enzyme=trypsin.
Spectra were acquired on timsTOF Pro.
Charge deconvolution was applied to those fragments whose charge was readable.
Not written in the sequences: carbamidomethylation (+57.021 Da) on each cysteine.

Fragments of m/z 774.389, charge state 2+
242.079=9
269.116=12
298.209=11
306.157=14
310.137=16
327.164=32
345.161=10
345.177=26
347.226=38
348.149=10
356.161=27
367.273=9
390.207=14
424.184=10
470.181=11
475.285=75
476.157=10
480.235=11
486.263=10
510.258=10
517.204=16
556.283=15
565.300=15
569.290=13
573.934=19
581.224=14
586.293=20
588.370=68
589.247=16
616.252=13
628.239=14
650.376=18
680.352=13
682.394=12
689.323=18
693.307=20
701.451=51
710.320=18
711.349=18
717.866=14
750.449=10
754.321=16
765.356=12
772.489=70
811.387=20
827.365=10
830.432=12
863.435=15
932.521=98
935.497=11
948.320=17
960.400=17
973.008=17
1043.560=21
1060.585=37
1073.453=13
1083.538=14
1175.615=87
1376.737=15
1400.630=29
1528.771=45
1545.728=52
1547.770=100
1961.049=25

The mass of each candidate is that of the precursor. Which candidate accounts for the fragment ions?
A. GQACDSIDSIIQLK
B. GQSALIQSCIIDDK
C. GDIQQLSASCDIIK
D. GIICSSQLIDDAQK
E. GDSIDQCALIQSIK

Which one? E, GDSIDQCALIQSIK. Match counts for b and y ions: 1 for A, 0 for B, 0 for C, 0 for D and 10 for E.

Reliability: firm
Matched peaks: b3-H2O (242.079); internal-ALI (298.209); y3 (347.226); b5-H2O (470.181); y4 (475.285); internal-IDQC (517.204); y5 (588.370); b6 (616.252); y6 (701.451); y7 (772.489); y8 (932.521); b9 (960.400); y9-NH3 (1043.560); y9 (1060.585); y10 (1175.615); precursor (1547.770)